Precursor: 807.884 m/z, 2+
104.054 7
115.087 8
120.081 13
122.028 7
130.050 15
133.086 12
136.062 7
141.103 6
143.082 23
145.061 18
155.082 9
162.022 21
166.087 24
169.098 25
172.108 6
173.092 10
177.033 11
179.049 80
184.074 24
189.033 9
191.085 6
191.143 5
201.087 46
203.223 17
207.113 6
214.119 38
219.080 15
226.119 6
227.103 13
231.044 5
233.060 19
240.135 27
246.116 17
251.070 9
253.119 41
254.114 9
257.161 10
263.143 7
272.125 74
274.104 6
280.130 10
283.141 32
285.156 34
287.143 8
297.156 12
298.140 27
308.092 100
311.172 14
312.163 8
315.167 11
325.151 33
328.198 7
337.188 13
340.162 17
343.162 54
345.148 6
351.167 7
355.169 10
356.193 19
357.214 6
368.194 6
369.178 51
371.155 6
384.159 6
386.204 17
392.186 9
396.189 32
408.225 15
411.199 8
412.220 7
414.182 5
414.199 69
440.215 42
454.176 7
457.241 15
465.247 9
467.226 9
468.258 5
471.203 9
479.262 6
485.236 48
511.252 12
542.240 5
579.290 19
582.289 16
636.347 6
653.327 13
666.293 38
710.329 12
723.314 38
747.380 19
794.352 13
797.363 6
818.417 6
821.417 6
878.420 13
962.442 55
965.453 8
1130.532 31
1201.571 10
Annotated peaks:
166.087  y1+ +F
253.119  y2+ +S
384.159  y3+ +M
666.293  y6+ +PGQ
723.314  y7+ +G
794.352  y8+ +A
962.442  y10+ +PA
1130.532  y12+ +PA
1201.571  y13+ +A
201.087  b2+ +AE
272.125  b3+ +A
343.162  b4+ +A
414.199  b5+ +A
485.236  b6+ +A
582.289  b7+ +P
653.327  b8+ +A
821.417  b10+ +PA
254.114  b3-H2O+
325.151  b4-H2O+
396.189  b5-H2O+
467.226  b6-H2O+
173.092  a2+
315.167  a4+
386.204  a5+
457.241  a6+
214.119  int AAA
226.119  int AGP
240.135  int AAP
283.141  int PGQ
285.156  int AAAA
297.156  int PAAG
311.172  int AAAP
337.188  int APAP
340.162  int GPGQ
408.225  int PAPAA
414.182  int PGQM
465.247  int PAPAAG
104.054  imm. M
120.081  imm. F
Proposed peptide: AEAAAAPAPAAGPGQMSF
Reliability: 99%
Chemical formula: C70H107N19O23S
Bonds covered: 13 of 17
Species: Mus musculus
Neutral mass: 1613.753 Da
Residues whose order the peaks leave open: A1-E2, P9-A10, P13-Q15

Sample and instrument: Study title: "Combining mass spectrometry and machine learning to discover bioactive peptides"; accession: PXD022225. The sample was prepared from Mus musculus. Heat-stabilized tissue extracted with 0.5% acetic acid or 6 M urea, 10 kDa MWCO filtration, C8 StageTips, no reduction/alkylation; nano-LC C18 160 min gradient on Q Exactive/QE HF, top6 HCD DDA. Sample conditions: material: liver; strain: C57BL/KS; genotype: Lepr db/+; health: lean control; time: age 15 weeks. No protease digestion was performed before the peptides were measured. Fragmentation technique: HCD.